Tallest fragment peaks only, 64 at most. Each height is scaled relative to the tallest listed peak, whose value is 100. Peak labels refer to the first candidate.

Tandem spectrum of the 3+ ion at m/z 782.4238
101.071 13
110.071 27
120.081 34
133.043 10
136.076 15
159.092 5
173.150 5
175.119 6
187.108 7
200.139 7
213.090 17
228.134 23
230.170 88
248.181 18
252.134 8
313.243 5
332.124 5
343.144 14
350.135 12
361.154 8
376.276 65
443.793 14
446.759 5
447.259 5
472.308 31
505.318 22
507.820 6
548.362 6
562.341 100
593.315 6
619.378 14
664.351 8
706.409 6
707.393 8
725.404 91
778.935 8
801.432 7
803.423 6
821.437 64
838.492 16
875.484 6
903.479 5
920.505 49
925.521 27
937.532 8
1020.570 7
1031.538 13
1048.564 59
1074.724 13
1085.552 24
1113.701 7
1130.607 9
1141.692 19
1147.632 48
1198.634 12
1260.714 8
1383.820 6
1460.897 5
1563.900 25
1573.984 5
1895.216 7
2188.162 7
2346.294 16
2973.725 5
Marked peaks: 376.276 y1+ +K[TMT6plex] | 505.318 y2+ +E | 562.341 y3+ +G | 725.404 y4+ +Y | 838.492 y5+ +L | 925.521 y6+ +S | 1085.552 y7+ +C[Carbamidomethyl] | 1198.634 y8+ +L | 472.308 b2+ +NK[TMT6plex] | 619.378 b3+ +F | 706.409 b4+ +S | 821.437 b5+ +D | 920.505 b6+ +V | 1048.564 b7+ +Q | 1147.632 b8+ +V | 1260.714 b9+ +L | 707.393 y4-H2O+ | 803.423 b5-H2O+ | 903.479 b6-NH3+ | 1031.538 b7-NH3+ | 1130.607 b8-NH3+ | 1020.570 a7+ | 200.139 int. VQ-CO | 228.134 int. VQ | 332.124 int. FSD-H2O | 343.144 int. LC[Carbamidomethyl]S-H2O | 350.135 int. FSD | 361.154 int. LC[Carbamidomethyl]S | 101.071 Imm-Q | 120.081 Imm-F | 133.043 Imm-C(cam) | 136.076 Imm-Y | 230.170 intact tag
Suggested sequence: NK[TMT6plex]FSDVQVLC[Carbamidomethyl]SLYGEK[TMT6plex]
Confidence: 0.99
Lower-ranked matches: none
Formula: C99[13C]8H171N23[15N]2O31S; Share of listed intensity explained: 76%; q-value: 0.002; Protein: Envoplakin (EVPL, Q92817); Residues: 615-630; Species: Homo sapiens; Residues whose order the peaks leave open: N1-K2

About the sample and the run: The sample was prepared from Homo sapiens. Pilot study mapping proteome and phosphoproteome changes in Barrett's esophagus lesions versus paired adjacent normal squamous tissue and biopsies from non-Barrett's patients. Two cohorts of ten biopsies each (discovery, deeply fractionated; validation, shallow) were TMT-multiplexed, with phosphopeptide enrichment. Recorded for this sample: material: esophageal biopsy; multiplexed: Barrett's esophagus, paired adjacent normal and non-Barrett's control biopsies. Proteins were proteolysed with trypsin. Measured on Q Exactive HF-X. Peaks come from MaxQuant's processed lists, in which most multiply charged fragments are given as 1+.